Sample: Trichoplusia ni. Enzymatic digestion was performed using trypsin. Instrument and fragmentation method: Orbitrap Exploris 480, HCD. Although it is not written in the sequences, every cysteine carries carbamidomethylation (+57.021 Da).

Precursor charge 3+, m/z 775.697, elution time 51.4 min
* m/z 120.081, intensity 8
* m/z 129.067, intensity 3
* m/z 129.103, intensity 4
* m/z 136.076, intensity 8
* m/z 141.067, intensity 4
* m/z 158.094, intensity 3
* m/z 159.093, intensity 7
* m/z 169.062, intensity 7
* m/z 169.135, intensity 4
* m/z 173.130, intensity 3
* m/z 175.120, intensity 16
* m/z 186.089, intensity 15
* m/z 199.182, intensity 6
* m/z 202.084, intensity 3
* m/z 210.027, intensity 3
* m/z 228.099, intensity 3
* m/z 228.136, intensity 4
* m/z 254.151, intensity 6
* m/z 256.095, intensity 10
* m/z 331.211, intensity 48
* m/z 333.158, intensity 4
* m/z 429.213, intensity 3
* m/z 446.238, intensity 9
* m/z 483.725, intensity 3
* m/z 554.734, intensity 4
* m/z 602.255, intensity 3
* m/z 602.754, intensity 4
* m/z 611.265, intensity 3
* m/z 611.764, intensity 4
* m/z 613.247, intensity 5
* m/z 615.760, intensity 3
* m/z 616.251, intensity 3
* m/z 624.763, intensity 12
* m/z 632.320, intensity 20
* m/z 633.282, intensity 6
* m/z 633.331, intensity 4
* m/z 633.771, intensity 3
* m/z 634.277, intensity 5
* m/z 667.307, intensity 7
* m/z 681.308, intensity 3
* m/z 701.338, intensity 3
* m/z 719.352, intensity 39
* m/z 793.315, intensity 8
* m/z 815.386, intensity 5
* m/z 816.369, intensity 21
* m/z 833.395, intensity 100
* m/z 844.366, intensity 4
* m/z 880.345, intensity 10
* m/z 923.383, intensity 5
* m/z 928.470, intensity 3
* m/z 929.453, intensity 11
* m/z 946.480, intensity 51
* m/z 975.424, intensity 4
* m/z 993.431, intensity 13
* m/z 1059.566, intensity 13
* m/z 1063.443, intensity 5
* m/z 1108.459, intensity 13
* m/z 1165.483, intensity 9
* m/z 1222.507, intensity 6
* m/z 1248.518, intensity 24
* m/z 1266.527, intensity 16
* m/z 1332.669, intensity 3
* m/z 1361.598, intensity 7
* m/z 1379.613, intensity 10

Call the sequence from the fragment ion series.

The precursor is at m/z 775.697, its charge is 3+, and its neutral mass is 2324.069 Da.

y series from the C-terminal end, starting value H2O + H+ (19.018):
y1 175.120: +156.102 = R
y(n) 331.211: +156.091 = a gap that fits R, or G + V (order open)
y(n) 446.238: +115.027 = D
y(n) 632.320: +186.082 = W
y(n) 719.352: +87.032 = S
y(n) 833.395: +114.043 = N
y(n) 946.480: +113.085 = L/I
y(n) 1059.566: +113.086 = L/I
y(n) 1332.669: +273.103 = a gap that fits C(+57.02) + L/I, or S + W (order open)
Taking the last y ion from MH+ leaves 992.41 = a stretch of undetermined residues

Beginning at a proton (1.007), read the b ions from the N-terminus:
b2 186.089: +185.082 = a gap that fits A + N, or G + Q (order open)
b3 333.158: +147.069 = F
b5 633.282: +300.124 = a gap that fits H + Y, or N + W (order open)
b6 793.315: +160.033 = C(+57.02)
b7 880.345: +87.030 = S
b8 993.431: +113.086 = L/I
b9 1108.459: +115.028 = D
b10 1165.483: +57.024 = G
b11 1266.527: +101.044 = T
b12 1379.613: +113.086 = L/I

Combined: {185.082}F{300.124}CSLDGTLLNSWD{156.091}R. These steps give only the mass of each gap. L = Leu or Ile.

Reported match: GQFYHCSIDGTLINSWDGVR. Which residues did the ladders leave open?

185.082 = GQ (calculated 185.080)
300.124 = YH (calculated 300.122)
156.091 = GV (calculated 156.090)
Peptide mass: 2324.064 Da (calculated).

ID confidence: very strong
Fragment matches: y(7)+ at 833.395, y(8)+ at 946.480, y(3)+ at 331.211, y(6)+ at 719.352, b(11)-H2O+ at 1248.518, y(7)-NH3+ at 816.369, y(5)+ at 632.320, b(11)+ at 1266.527, y(1)+ at 175.120, b(2)+ at 186.089, b(9)+ at 1108.459, b(8)+ at 993.431, y(9)+ at 1059.566, b(11)-H2O++ at 624.763, y(8)-NH3+ at 929.453, b(12)+ at 1379.613, b(7)+ at 880.345, y(4)+ at 446.238, b(10)+ at 1165.483, imm F at 120.081, b(6)+ at 793.315, imm Y at 136.076, b(2)-NH3+ at 169.062, b(12)-H2O+ at 1361.598, imm W at 159.093, b(5)+ at 633.282, y(7)-H2O+ at 815.386, b(8)-H2O+ at 975.424, IN internal at 228.136, b(9)++ at 554.734, b(3)+ at 333.158, a(2)+ at 158.094, y(12)+ at 1332.669, y(6)-H2O+ at 701.338, b(5)-NH3+ at 616.251, b(11)++ at 633.771, b(12)-H2O++ at 681.308, NS internal at 202.084, y(8)-H2O+ at 928.470, y(4)-NH3+ at 429.213